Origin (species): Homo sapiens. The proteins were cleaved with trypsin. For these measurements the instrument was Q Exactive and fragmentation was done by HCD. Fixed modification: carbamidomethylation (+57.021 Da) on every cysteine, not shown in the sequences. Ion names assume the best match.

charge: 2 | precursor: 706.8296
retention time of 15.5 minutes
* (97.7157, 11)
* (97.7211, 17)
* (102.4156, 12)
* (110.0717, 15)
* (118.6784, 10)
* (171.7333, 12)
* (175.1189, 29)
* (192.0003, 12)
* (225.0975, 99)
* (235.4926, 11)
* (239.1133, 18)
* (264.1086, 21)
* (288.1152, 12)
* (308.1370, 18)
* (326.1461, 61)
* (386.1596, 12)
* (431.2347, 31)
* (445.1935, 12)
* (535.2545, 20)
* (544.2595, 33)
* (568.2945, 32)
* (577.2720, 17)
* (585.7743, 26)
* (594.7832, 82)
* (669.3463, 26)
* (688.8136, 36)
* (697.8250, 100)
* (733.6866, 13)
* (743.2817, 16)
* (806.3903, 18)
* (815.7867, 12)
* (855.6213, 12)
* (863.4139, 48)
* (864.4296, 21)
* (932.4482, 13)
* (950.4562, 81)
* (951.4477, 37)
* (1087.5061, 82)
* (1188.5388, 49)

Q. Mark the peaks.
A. y(1) at 175.1189; y(4) at 431.2347; y(5) at 568.2945; y(6) at 669.3463; y(7) at 806.3903; y(8) at 863.4139; y(9) at 950.4562; y(10) at 1087.5061; y(10)²⁺ at 544.2595; y(11) at 1188.5388; y(11)²⁺ at 594.7832; b(2) at 225.0975; b(3) at 326.1461; y(9)-H2O at 932.4482; y(10)-H2O²⁺ at 535.2545; y(11)-H2O²⁺ at 585.7743; b(3)-H2O at 308.1370; b(4)-H2O at 445.1935; p-H2O²⁺ at 697.8250; internal HT at 239.1133; imm. H at 110.0717

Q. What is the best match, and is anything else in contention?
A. SHTHSGHTHGQAR
Reliability: high, 99%
Alternative assignments: none